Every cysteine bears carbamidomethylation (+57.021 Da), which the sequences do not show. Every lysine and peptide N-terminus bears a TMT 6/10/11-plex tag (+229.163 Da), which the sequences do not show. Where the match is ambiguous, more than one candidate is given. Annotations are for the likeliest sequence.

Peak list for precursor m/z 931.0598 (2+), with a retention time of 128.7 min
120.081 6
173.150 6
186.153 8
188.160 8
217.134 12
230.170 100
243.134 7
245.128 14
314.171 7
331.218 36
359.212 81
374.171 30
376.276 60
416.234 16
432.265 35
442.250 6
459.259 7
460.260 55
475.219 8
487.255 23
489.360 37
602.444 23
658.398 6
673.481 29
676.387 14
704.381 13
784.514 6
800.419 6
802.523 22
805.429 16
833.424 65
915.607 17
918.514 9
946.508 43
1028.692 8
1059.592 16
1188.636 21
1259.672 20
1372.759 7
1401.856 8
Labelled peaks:
  376.28 y1
  489.36 y2
  602.44 y3
  673.48 y4
  802.52 y5
  915.61 y6
  1028.69 y7
  1401.86 y10
  359.21 b1
  460.26 b2
  704.38 b4
  833.42 b5
  946.51 b6
  1059.59 b7
  1188.64 b8
  1259.67 b9
  1372.76 b10
  784.51 y5-H2O
  442.25 b2-H2O
  331.22 a1
  432.27 a2
  676.39 a4
  805.43 a5
  918.51 a6
  217.13 internal PF-CO
  243.13 internal EL
  245.13 internal PF
  314.17 internal IEA
  374.17 internal PFE
  475.22 internal TPFE
  487.26 internal PFEL
  120.08 Imm-F
  230.17 tag ion
What it could be:
#1 ETPFELIEALLK, firm
Modifications: only the fixed ones; Formula: C82[13C]8H147N15[15N]2O24; Precursor error: +2.0 ppm; Source protein: ATP-dependent RNA helicase A (DHX9, Q08211); Residues: 631-642; Taxon: Homo sapiens; Observed mass: 1860.105 Da; Stretches of unproven order: P3-F4

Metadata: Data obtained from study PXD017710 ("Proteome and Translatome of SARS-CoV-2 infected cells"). The sample was sourced from Homo sapiens. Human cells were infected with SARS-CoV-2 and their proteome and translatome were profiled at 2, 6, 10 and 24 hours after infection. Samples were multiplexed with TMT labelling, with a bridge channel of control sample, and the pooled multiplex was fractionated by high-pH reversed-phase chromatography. Experimental condition: run type: fraction series; material: cells; fraction: 6. Enzyme: trypsin. Run on Q Exactive HF, fragmented with HCD.